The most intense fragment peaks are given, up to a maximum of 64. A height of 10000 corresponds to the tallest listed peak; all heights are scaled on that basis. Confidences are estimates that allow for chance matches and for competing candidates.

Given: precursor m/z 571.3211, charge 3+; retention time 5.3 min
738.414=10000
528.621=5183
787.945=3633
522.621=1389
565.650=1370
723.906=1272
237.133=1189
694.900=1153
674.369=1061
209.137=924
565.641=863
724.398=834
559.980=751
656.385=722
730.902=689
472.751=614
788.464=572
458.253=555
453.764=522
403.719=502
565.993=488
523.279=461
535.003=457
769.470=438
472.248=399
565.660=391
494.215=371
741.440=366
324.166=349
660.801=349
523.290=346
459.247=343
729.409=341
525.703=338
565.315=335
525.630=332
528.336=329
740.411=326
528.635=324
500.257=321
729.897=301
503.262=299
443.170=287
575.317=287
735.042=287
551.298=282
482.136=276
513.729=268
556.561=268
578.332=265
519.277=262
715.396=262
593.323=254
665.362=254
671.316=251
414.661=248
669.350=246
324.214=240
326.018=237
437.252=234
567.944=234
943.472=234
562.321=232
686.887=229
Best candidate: HVSPRTQHIQQPRK
Conf.: 0.90
Also possible: none
Share of listed intensity explained: 47% | Cleavages seen: 6 of 13 | Protein: Death-associated protein 1 (Dap, Q91XC8) | Residues: 89-102 | Residues whose order the peaks leave open: P4-Q7, Q10-K14
Peak identities:
- y5, 656.385
- y6 +I, 769.470
- y7²⁺ +H, 453.764
- y11²⁺, 694.900
- y12²⁺ +S, 738.414
- y13²⁺ +V, 787.945
- b2 +HV, 237.133
- b3 +S, 324.166
- b7²⁺, 403.719
- b8 +H, 943.472
- b8²⁺, 472.248
- y12-H2O²⁺, 729.409
- y12-NH3²⁺, 729.897
- a2, 209.137
- parent-H2O³⁺, 565.315
- parent-NH3³⁺, 565.641
- int RTQH, 523.279

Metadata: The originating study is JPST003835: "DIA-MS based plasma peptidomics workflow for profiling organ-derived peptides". The biological material was derived from Mus musculus. Conditions of this sample: material: pancreas; extract: endogenous peptide extract. The analysis was done without digesting the sample with a protease. Measurements were performed with timsTOF HT as the instrument.